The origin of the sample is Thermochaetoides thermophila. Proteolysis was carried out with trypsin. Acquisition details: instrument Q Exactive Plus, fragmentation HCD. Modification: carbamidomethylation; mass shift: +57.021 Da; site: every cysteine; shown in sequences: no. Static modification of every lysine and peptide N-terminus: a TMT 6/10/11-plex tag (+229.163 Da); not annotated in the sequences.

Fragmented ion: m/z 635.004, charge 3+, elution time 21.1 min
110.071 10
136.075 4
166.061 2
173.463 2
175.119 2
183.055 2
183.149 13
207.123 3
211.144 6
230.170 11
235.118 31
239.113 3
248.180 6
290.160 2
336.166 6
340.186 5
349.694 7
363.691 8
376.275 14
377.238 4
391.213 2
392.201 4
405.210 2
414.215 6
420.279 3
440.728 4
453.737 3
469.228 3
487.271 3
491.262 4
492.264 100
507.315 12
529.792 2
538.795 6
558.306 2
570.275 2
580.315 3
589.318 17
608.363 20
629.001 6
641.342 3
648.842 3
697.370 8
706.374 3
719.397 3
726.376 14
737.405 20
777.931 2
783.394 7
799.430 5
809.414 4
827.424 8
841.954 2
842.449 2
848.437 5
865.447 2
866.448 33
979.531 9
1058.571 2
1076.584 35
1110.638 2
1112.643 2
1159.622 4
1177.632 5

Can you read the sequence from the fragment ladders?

In neutral form, the 3+ precursor at m/z 635.004 has a mass of 1901.990 Da.

y ions: C-terminus first, starting mass water plus a proton (19.018):
y1 376.275: +357.257 = K(+229.16)
y2 507.315: +131.040 = M
y3 608.363: +101.048 = T
y4 737.405: +129.042 = E
y5 866.448: +129.043 = E
y6 979.531: +113.083 = L/I
y7 1076.584: +97.053 = P
y8 1177.632: +101.048 = T
Taking the last y ion from MH+ leaves 725.37 = an unassigned stretch

Take a proton (1.007) as the start and read the b series from the N-terminus:
b1 377.238: +376.231 = F with the terminal +229.16
b2 492.264: +115.026 = D
b3 589.318: +97.054 = P
b4 726.376: +137.058 = H
b5 827.424: +101.048 = T

The peptide comes out as FDPHTPIEETMK, calculated mass 1901.996 Da. The masses do not tell L from I, so that choice is not read from the ladders.

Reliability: 99%
Peak assignments:
110.071,immonium H
183.149,internal PI-CO
207.123,internal PH-CO
211.144,internal PI
230.170,cleaved tag
235.118,internal PH
239.113,internal HT
336.166,internal PHT
340.186,internal PIE
363.691,b4++
376.275,y1
377.238,b1
405.210,b5-H2O++
414.215,b5++
453.737,b6-H2O++
469.228,internal PIEE
492.264,b2
507.315,y2
529.792,y7-H2O++
538.795,y7++
570.275,internal PIEET
580.315,y8-H2O++
589.318,b3
608.363,y3
629.001,precursor-H2O+++
648.842,y9-H2O++
697.370,y10-H2O++
706.374,y10++
719.397,y4-H2O
726.376,b4
737.405,y4
799.430,a5
809.414,b5-H2O
827.424,b5
848.437,y5-H2O
866.448,y5
979.531,y6
1058.571,y7-H2O
1076.584,y7
1159.622,y8-H2O
1177.632,y8